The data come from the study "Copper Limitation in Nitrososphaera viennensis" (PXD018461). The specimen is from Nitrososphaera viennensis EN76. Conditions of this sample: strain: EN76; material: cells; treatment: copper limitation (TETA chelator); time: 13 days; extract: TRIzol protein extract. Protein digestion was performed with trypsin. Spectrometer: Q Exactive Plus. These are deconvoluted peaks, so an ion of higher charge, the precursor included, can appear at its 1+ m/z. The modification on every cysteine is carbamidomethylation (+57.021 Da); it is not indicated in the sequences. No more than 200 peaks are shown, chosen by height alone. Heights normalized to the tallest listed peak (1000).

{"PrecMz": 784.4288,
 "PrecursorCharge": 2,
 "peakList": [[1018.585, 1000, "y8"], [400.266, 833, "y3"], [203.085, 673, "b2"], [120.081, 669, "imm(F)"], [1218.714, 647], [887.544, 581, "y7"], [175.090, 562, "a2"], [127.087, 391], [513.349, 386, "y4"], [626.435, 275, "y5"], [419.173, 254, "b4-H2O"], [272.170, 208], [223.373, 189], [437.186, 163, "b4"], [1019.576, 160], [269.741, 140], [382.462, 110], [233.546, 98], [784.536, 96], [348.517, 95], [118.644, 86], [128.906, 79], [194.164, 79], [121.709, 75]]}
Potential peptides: {"AMFSIMNFLLPRK": "99%"}
Molecular formula: C73H118N18O16S2
Theoretical neutral mass: 1566.8415 Da
Precursor error: +1.0 ppm
Explained intensity: 69%
Bonds covered: 7 of 12
Protein: Phosphoenolpyruvate carboxykinase (ATP) (pckA, A0A060HP76)
Residues: 195-207
Residues the ladder does not order: A1-M2, F3-S4, N7-F8, P11-K13